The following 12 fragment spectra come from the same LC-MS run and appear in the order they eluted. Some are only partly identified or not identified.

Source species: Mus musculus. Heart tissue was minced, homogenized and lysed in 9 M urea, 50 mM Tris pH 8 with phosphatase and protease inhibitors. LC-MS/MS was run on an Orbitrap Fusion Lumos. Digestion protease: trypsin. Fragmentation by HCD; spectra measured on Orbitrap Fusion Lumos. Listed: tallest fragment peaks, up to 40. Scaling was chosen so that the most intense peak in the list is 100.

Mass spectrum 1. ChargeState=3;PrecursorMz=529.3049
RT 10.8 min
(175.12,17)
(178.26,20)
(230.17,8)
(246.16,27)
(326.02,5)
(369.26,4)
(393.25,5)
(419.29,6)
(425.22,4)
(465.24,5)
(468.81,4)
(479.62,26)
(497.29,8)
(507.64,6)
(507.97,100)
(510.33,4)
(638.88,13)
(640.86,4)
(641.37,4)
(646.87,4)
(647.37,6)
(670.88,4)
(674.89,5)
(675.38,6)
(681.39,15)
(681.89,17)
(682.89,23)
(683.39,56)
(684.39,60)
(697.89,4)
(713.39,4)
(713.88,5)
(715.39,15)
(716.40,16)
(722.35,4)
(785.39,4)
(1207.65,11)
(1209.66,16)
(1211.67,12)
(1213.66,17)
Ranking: {"[TMTpro]-K[TMTpro]QAM[Oxidation]QEAR": "90%"}
Assignments: 175.12: y1, 246.16: y2, 369.26: b1^2, 468.81: b3^2, 670.88: b6^2, 785.39: y7-CH4SO, 507.97: p-CH4SO^3

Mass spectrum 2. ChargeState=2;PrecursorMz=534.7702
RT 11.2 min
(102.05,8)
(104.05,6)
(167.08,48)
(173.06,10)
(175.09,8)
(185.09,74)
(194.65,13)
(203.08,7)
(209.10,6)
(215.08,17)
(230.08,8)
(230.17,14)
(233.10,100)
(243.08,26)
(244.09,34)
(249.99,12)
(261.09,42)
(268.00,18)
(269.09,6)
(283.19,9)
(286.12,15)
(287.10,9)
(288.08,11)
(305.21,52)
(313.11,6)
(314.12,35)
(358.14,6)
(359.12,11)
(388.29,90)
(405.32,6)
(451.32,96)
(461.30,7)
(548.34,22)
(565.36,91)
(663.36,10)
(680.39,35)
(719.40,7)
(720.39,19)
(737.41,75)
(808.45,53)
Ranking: {"[Acetyl]-MSADGGGK[TMTpro]": "40%", "[Acetyl]-MSDAGGGK[TMTpro]": "35%"}
Assignments for the first candidate: 451.32: y1, 565.36: y3, 737.41: y5, 808.45: y6, 261.09: b2, 548.34: y3-NH3, 719.40: y5-H2O, 720.39: y5-NH3, 243.08: b2-H2O, 314.12: b3-H2O, 233.10: a2, 173.06: DG internal, 230.08: DGG internal, 244.09: ADG internal, 287.10: DGGG internal, 104.05: M immonium, 305.21: tag ion

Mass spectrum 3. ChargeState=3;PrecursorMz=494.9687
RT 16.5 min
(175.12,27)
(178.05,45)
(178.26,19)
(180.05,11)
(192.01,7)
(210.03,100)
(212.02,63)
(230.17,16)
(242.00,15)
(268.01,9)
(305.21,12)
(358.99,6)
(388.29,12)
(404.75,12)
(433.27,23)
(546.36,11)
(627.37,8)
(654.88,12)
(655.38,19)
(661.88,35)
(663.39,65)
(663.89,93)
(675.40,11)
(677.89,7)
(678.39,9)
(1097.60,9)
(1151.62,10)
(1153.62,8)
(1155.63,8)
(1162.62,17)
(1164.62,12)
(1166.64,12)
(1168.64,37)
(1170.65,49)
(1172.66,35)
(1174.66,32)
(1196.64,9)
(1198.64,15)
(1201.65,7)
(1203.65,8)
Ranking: {"[TMTpro]-QLENSK[TMTpro]R": "90%"}
Assignments: 175.12: y1, 404.75: y4^2, 433.27: b1, 546.36: b2, 675.40: b3, 305.21: tag ion

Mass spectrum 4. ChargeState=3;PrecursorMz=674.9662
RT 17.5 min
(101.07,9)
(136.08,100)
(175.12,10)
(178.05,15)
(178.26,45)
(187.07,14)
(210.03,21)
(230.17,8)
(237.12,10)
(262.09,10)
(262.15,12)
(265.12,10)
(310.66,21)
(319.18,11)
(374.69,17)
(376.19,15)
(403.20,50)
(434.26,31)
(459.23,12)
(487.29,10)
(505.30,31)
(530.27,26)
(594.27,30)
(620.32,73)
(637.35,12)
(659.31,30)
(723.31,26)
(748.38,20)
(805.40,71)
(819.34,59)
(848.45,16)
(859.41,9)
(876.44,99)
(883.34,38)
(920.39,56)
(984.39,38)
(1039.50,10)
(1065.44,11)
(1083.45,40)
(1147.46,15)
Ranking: {"[TMTpro]-EADQGAYTC[Carbamidomethyl]EAM[Oxidation]NSR": "99%"}
Assignments: 175.12: y1, 262.15: y2, 376.19: y3, 594.27: y5, 723.31: y6, 883.34: y7, 984.39: y8, 1147.46: y9, 434.26: b1, 505.30: b2, 620.32: b3, 748.38: b4, 805.40: b5, 876.44: b6, 1039.50: b7, 459.23: y4-CH4SO, 530.27: y5-CH4SO, 659.31: y6-CH4SO, 819.34: y7-CH4SO, 920.39: y8-CH4SO, 1083.45: y9-CH4SO, 487.29: b2-H2O, 859.41: b6-NH3, 848.45: a6, 187.07: AD internal, 237.12: YT-CO internal, 262.09: TC[Carbamidomethyl] internal, 265.12: YT internal, 101.07: Q immonium, 136.08: Y immonium

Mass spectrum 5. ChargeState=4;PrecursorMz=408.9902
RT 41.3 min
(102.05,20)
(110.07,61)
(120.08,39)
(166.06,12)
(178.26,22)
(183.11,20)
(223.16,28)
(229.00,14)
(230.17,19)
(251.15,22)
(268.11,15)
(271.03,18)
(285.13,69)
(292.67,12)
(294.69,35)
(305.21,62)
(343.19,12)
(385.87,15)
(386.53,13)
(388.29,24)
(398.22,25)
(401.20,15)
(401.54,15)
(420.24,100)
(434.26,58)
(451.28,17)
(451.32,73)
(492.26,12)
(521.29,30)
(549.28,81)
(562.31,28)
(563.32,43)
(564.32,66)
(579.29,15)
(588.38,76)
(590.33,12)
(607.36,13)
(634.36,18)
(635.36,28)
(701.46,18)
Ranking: {"[TMTpro]-DEVFHIHK[TMTpro]": "99%"}
Assignments: 451.32: y1, 588.38: y2, 294.69: y2^2, 701.46: y3, 420.24: b1, 549.28: b2, 521.29: a2, 223.16: HI-CO internal, 251.15: HI internal, 285.13: FH internal, 398.22: FHI internal, 102.05: E immonium, 110.07: H immonium, 120.08: F immonium, 305.21: tag ion

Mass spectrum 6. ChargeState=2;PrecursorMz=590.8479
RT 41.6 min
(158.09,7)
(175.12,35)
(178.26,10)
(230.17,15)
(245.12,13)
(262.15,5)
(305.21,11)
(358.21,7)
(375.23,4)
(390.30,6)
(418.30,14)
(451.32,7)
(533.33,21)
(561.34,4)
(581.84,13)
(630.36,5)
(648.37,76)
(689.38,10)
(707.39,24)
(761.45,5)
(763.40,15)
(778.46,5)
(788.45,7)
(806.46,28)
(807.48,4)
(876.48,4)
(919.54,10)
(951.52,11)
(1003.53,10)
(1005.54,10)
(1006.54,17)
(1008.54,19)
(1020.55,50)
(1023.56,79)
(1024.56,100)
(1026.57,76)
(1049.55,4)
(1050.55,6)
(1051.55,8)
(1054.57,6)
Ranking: {"[TMTpro]-IDSSVLSR": "99%"}
Assignments: 175.12: y1, 262.15: y2, 375.23: y3, 561.34: y5, 648.37: y6, 763.40: y7, 418.30: b1, 533.33: b2, 707.39: b4, 806.46: b5, 919.54: b6, 158.09: y1-NH3, 245.12: y2-NH3, 358.21: y3-NH3, 630.36: y6-H2O, 689.38: b4-H2O, 788.45: b5-H2O, 390.30: a1, 778.46: a5, 581.84: p-H2O^2, 305.21: tag ion

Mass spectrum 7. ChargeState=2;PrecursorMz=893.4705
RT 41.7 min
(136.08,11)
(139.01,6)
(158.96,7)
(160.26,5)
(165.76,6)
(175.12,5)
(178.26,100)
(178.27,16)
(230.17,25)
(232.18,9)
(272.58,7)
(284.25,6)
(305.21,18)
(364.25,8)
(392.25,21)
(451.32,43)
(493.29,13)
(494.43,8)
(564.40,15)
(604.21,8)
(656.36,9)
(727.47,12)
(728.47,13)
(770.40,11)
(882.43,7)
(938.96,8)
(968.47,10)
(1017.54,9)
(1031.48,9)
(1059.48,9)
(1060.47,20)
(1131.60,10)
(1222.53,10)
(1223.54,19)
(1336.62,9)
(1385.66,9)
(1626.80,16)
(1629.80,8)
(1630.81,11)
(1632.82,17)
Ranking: {"[TMTpro]-STYNC[Carbamidomethyl]EYIK[TMTpro]": "99%"}
Assignments: 451.32: y1, 564.40: y2, 727.47: y3, 392.25: b1, 493.29: b2, 656.36: b3, 770.40: b4, 1059.48: b6, 1222.53: b7, 364.25: a1, 1031.48: a6, 136.08: Y immonium, 305.21: tag ion

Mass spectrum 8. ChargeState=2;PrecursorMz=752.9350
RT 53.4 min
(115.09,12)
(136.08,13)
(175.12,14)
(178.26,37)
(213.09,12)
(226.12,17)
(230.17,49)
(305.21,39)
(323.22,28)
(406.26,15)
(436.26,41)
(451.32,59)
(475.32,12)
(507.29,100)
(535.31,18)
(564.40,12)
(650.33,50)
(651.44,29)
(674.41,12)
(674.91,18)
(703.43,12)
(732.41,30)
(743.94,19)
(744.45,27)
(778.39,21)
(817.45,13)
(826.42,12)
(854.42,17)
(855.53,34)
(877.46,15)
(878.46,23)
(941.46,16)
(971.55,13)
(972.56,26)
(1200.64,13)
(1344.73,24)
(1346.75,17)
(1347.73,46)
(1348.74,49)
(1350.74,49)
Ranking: {"[TMTpro]-TEDGFSLK[TMTpro]": "90%"}
Assignments: 451.32: y1, 564.40: y2, 651.44: y3, 855.53: y5, 406.26: b1, 535.31: b2, 650.33: b3, 854.42: b5, 941.46: b6, 826.42: a5, 305.21: tag ion

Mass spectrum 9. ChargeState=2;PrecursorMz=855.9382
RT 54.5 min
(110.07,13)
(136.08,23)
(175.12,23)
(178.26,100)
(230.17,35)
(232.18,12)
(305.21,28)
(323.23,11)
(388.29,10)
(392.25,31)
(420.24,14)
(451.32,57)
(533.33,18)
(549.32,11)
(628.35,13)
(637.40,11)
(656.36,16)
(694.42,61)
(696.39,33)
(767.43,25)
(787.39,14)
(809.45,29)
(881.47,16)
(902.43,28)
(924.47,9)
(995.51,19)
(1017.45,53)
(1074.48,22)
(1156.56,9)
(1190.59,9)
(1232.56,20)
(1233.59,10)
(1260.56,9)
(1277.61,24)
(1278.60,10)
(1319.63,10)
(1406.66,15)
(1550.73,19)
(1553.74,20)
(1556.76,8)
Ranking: {"[TMTpro]-SYTMDDGWK[TMTpro]": "99%"}
Assignments: 451.32: y1, 637.40: y2, 694.42: y3, 809.45: y4, 924.47: y5, 1156.56: y7, 1319.63: y8, 392.25: b1, 656.36: b3, 787.39: b4, 902.43: b5, 1017.45: b6, 1074.48: b7, 1260.56: b8, 1232.56: a8, 136.08: Y immonium, 305.21: tag ion

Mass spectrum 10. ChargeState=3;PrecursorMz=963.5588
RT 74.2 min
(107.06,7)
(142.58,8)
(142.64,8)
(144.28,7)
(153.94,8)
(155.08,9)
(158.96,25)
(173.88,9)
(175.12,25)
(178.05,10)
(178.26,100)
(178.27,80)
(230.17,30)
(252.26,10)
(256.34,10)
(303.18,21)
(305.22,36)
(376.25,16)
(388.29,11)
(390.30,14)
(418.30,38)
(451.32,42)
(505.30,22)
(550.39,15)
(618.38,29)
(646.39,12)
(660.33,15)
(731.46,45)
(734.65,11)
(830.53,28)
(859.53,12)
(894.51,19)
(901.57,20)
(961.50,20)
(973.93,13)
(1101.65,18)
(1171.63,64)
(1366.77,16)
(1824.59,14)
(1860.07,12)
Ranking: {"[TMTpro]-AELLVAEAPSK[TMTpro]PITVTVEEQR": "99%"}
Assignments: 175.12: y1, 303.18: y2, 660.33: y5, 961.50: y8, 1171.63: y10, 894.51: y13^2, 376.25: b1, 505.30: b2, 618.38: b3, 731.46: b4, 830.53: b5, 901.57: b6, 1101.65: b8, 859.53: b11^2, 305.22: tag ion

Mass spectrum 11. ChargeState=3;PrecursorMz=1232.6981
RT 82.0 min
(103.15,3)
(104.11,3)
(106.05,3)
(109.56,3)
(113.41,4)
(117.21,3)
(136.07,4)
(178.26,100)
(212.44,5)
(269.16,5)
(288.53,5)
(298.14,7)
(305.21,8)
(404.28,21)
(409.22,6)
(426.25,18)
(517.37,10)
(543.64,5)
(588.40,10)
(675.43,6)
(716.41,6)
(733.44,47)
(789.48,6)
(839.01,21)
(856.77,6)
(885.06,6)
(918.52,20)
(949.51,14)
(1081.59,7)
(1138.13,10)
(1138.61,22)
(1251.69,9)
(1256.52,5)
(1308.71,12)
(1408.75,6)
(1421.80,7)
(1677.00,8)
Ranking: {"[TMTpro]-VLASNEYGIGLPAETAEPVK[TMTpro]VSEPPLPPGR": "90%"}
Assignments: 426.25: y4, 733.44: y7, 949.51: y9, 1677.00: y13, 839.01: y13^2, 1138.13: y19^2, 404.28: b1, 517.37: b2, 588.40: b3, 675.43: b4, 789.48: b5, 918.52: b6, 1081.59: b7, 1138.61: b8, 1251.69: b9, 1308.71: b10, 1421.80: b11, 409.22: y4-NH3, 716.41: y7-NH3, 298.14: PAE internal, 136.07: Y immonium, 305.21: tag ion

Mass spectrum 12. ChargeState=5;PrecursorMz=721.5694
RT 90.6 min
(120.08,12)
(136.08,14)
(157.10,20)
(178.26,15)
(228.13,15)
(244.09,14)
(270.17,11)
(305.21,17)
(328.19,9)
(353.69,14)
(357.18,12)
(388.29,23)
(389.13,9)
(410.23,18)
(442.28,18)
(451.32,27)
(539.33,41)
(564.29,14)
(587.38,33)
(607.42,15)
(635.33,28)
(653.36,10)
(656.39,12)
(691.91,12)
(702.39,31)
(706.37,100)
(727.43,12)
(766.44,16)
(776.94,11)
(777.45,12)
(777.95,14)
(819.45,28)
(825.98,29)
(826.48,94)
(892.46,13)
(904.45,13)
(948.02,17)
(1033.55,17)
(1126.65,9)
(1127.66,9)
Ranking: {"[TMTpro]-SGDAAIVDMVPGK[TMTpro]PMC[Carbamidomethyl]VESFSDYPPLGR": "90%"}
Assignments: 442.28: y4, 539.33: y5, 270.17: y5^2, 702.39: y6, 904.45: y8, 564.29: b3, 635.33: b4, 706.37: b5, 819.45: b6, 1033.55: b8, 244.09: GDA internal, 328.19: IVD internal, 389.13: PMC[Carbamidomethyl] internal, 587.38: PGK[TMTpro] internal, 120.08: F immonium, 136.08: Y immonium, 305.21: tag ion